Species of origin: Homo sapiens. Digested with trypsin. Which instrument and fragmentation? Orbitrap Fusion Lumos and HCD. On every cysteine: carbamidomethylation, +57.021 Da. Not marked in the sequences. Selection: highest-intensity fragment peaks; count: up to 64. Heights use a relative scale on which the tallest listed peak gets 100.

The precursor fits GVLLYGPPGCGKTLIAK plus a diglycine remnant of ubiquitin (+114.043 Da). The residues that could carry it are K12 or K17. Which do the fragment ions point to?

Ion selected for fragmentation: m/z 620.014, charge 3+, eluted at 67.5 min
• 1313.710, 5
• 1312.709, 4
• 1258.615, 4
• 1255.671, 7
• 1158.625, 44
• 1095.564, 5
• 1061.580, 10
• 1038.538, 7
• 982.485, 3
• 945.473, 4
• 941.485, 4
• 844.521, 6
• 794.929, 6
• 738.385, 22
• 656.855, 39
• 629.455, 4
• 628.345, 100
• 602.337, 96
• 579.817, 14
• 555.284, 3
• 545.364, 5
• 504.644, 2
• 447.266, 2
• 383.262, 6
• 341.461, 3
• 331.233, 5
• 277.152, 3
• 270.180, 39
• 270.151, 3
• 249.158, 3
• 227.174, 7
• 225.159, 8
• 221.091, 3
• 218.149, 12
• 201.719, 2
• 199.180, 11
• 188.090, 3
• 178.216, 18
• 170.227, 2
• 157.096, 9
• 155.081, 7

K12 carries the modification: GVLLYGPPGCGK[+114.0429]TLIAK. The evidence from y(2) at 218.149, y(3) at 331.233 and y(5) at 545.364 fits K12 and not K17.

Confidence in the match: 0.99
Matched peaks:
| m/z | ion |
|---|---|
| 218.149 | y(2) +AK |
| 331.233 | y(3) +I |
| 545.364 | y(5) +TL |
| 844.521 | y(7) +GK[+114.0429] |
| 1061.580 | y(9) +GC |
| 1158.625 | y(10) +P |
| 579.817 | y(10)++ |
| 1255.671 | y(11) +P |
| 628.345 | y(11)++ |
| 1312.709 | y(12) +G |
| 656.855 | y(12)++ |
| 738.385 | y(13)++ +Y |
| 794.929 | y(14)++ +L |
| 157.096 | b(2) +GV |
| 270.180 | b(3) +L |
| 383.262 | b(4) +L |
| 155.081 | internal GP |
| 199.180 | internal LL-CO |
| 221.091 | internal YG |
| 227.174 | internal LL |
| 249.158 | internal LY-CO |
| 277.152 | internal LY |
| 1313.710 | y(12) 13C |